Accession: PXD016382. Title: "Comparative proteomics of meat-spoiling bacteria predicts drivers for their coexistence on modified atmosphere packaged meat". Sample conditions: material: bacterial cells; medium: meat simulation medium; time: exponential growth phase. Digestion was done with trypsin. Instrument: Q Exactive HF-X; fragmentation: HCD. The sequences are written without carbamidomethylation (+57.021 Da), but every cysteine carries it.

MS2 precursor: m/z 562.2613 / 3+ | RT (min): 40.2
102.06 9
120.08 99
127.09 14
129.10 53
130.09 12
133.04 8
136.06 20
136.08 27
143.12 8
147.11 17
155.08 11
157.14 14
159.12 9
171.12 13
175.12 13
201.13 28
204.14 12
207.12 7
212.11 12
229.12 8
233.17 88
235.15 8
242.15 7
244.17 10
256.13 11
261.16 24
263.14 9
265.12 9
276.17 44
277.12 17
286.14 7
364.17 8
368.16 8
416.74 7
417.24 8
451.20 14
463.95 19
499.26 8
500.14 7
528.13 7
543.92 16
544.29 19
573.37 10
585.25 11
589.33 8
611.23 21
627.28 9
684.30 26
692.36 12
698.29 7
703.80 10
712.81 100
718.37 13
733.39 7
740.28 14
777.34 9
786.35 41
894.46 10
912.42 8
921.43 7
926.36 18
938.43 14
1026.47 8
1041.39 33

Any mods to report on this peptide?
No, nothing to report.

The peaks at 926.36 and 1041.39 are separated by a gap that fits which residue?
Measured gap 115.03 versus residue mass 115.03: a match to aspartate (D).

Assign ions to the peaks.
102.06 = immonium E; 120.08 = immonium F; 127.09 = internal-GP-CO; 129.10 = y1-H2O; 130.09 = y1-NH3; 133.04 = immonium C(cam); 147.11 = y1; 155.08 = internal-GP; 204.14 = y2; 233.17 = a2; 256.13 = internal-GPT; 261.16 = b2; 364.17 = y3; 451.20 = y4; 585.25 = y9^2; 611.23 = y5; 684.30 = y11^2; 703.80 = y12-H2O^2; 712.81 = y12^2; 740.28 = y6; 777.34 = y13-H2O^2; 786.35 = y13^2; 926.36 = y7; 1041.39 = y8

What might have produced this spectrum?
IFGPTKDWECSCGK (confidence 0.99)